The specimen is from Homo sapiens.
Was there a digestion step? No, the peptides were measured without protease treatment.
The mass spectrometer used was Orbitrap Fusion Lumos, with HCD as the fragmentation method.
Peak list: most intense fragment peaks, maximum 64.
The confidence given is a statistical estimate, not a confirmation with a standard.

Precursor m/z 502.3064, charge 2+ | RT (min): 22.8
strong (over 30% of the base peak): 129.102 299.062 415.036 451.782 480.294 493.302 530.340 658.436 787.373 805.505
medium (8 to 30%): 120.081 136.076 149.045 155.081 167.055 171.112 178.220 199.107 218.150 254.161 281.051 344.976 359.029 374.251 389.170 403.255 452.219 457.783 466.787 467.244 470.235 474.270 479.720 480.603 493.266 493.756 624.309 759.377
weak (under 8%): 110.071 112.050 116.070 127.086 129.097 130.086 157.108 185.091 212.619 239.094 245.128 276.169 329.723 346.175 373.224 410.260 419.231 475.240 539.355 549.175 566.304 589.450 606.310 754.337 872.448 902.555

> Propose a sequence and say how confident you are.
TPFKGVRKA
Match confidence: near certain

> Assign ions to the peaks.
120.08 [imm. F]; 171.11 [a2]; 199.11 [b2]; 218.15 [y2]; 329.72 [y6^2]; 346.18 [b3]; 373.22 [int. PFK]; 374.25 [y3]; 403.26 [y7^2]; 451.78 [y8^2]; 457.78 [b8^2]; 474.27 [b4]; 493.30 [precursor-18^2]; 530.34 [y5]; 658.44 [y6]; 805.51 [y7]; 902.56 [y8]

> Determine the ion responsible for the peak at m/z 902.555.
Ion y8 is the peak at m/z 902.555: the last 8 residues (PFKGVRKA), charge 1+.

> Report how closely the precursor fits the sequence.
Expected m/z 502.3060; deviation +0.8 ppm.